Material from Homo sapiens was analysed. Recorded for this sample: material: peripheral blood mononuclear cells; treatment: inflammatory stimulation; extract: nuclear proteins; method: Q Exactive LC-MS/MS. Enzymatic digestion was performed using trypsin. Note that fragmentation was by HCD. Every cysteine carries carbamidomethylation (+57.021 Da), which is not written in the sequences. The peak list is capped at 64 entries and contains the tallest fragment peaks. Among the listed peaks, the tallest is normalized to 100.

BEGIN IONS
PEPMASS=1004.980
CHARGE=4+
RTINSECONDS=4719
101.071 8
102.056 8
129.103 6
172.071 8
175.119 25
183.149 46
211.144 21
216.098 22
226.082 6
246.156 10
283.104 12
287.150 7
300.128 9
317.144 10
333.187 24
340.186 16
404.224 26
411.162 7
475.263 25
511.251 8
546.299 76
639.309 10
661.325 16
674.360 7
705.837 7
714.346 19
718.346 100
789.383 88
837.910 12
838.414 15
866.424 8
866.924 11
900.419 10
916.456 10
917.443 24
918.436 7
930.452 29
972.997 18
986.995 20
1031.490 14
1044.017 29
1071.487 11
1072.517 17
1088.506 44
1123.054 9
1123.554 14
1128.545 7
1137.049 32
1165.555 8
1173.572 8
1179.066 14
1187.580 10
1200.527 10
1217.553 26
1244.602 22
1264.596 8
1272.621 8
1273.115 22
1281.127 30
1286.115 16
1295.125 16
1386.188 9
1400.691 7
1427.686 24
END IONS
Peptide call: FREIQQELSSGRNEGQLNGETNTPIEGNQAGDAAASAR isolated at M+1, probability 0.80; alternatively FREIQQELSSGRNEGQLNGETN[Deamidated]TPIEGNQAGDAAASAR, probability 0.10
From protein: Protein SON (SON, P18583) | Position in protein: 17-54 | Observed mass: 4015.891 Da (M+1 peak)
Fragment ions under the best match:
175.119  y1 +R
246.156  y2 +A
333.187  y3 +S
404.224  y4 +A
475.263  y5 +A
661.325  y7 +DA
718.346  y8 +G
789.383  y9 +A
917.443  y10 +Q
1031.490  y11 +N
1088.506  y12 +G
1217.553  y13 +E
1427.686  y15 +PI
714.346  y15^2
546.299  b4
674.360  b5 +Q
837.910  b14^2
866.424  b15^2 +G
930.452  b16^2 +Q
986.995  b17^2 +L
1044.017  b18^2 +N
1072.517  b19^2 +G
1137.049  b20^2 +E
1187.580  b21^2 +T
1244.602  b22^2 +N
1295.125  b23^2 +T
900.419  y10-NH3
1071.487  y12-NH3
1200.527  y13-NH3
705.837  y15-NH3^2
287.150  b2-NH3
1128.545  b20-NH3^2
1179.066  b21-NH3^2
1286.115  b23-H2O^2
172.071  internal-NG
183.149  internal-PI-CO
211.144  internal-PI
216.098  internal-TN
300.128  internal-GNQ
317.144  internal-TNT
340.186  internal-PIE
511.251  internal-PIEGN
639.309  internal-PIEGNQ
101.071  imm(Q)
102.056  imm(E)
838.414  b14^2+i
866.924  b15^2+i